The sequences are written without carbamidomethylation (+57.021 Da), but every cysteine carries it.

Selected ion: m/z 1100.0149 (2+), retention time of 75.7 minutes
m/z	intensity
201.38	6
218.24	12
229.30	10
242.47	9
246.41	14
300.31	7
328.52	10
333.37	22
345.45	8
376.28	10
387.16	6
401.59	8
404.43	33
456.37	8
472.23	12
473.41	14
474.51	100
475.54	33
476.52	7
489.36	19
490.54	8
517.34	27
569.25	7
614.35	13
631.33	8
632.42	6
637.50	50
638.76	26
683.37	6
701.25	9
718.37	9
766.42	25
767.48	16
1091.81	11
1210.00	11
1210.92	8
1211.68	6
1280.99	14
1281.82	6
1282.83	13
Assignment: GCDALNSSLACLAVEYPMVK picked at isotope +1 (favoured, 80%) / GCDALN(+0.98)SSLACLAVEYPMVK (outside chance, 5%)
The extra dalton could be deamidation or an isotope peak.
Taxon: Mus musculus
What each peak is (top candidate):
  201.38 b2-NH3
  218.24 b2
  229.30 y2-NH3
  246.41 y2
  333.37 b3
  376.28 a4
  404.43 b4
  456.37 y4-H2O
  474.51 y4
  475.54 y4 iso1
  489.36 a5
  517.34 b5
  614.35 b6-NH3
  631.33 b6
  637.50 y5
  718.37 b7
  766.42 y6
  767.48 y6 iso1
  1210.00 y10
  1210.92 y10 iso1
  1280.99 y11
  1281.82 y11 iso1

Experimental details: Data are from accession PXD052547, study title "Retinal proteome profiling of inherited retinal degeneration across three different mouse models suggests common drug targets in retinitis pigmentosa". Sample from Mus musculus. Conditions of this sample: material: retina; genotype: RhoP23H/WT heterozygous; health: retinitis pigmentosa model (autosomal dominant). The peptides come from proteins digested with trypsin. Run on Orbitrap Fusion Lumos, fragmented with HCD. Fragments were measured at unit resolution, so match them within 0.5 m/z.